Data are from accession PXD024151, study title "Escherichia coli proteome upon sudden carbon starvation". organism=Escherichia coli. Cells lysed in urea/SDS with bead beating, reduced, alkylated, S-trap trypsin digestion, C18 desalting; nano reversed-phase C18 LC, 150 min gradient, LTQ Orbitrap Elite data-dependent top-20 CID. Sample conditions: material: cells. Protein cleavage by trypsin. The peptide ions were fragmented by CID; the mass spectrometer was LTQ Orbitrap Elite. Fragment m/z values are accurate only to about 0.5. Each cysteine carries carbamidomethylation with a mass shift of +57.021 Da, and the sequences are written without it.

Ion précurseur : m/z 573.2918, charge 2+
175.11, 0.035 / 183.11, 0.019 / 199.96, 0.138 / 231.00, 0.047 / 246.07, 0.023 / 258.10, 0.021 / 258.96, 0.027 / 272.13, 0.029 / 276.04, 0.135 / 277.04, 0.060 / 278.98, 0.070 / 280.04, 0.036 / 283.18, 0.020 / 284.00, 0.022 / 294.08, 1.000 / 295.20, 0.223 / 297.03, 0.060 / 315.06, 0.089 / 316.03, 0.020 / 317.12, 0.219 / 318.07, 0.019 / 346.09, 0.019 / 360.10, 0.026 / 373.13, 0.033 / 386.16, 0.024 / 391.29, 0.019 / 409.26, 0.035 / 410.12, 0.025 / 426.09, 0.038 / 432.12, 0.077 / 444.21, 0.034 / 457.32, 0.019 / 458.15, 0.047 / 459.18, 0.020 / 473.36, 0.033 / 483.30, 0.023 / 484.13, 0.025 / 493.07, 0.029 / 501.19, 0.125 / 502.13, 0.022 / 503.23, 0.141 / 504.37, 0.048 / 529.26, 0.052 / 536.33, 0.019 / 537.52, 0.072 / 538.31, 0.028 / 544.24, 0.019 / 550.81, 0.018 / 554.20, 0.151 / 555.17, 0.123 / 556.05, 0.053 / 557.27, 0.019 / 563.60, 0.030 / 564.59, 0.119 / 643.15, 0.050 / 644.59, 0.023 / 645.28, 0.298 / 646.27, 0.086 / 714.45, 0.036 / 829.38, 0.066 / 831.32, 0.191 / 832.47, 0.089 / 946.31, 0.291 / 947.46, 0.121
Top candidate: AKDWAAADAAR - confident, 99%
Formula: C49H76N16O16
Precursor mass error: +5.7 ppm
Explained intensity: 46%
Protein: Cysteine--tRNA ligase (cysS, Q8XCT9)
Species: Escherichia coli
Neutral mass: 1144.569 Da
Order not shown by the fragments: A1-K2
What each peak is: 175.11 y1+; 199.96 b2+; 246.07 y2+; 297.03 b3-H2O+; 315.06 b3+; 317.12 y3+; 432.12 y4+; 483.30 b4-H2O+; 484.13 b4-NH3+; 501.19 b4+; 502.13 b4+ M+1; 503.23 y5+; 504.37 y5+ M+1; 554.20 b5-H2O+; 643.15 b6+; 645.28 y7+; 646.27 y7+ M+1; 829.38 b8+; 831.32 y8+; 832.47 y8+ M+1; 946.31 y9+; 947.46 y9+ M+1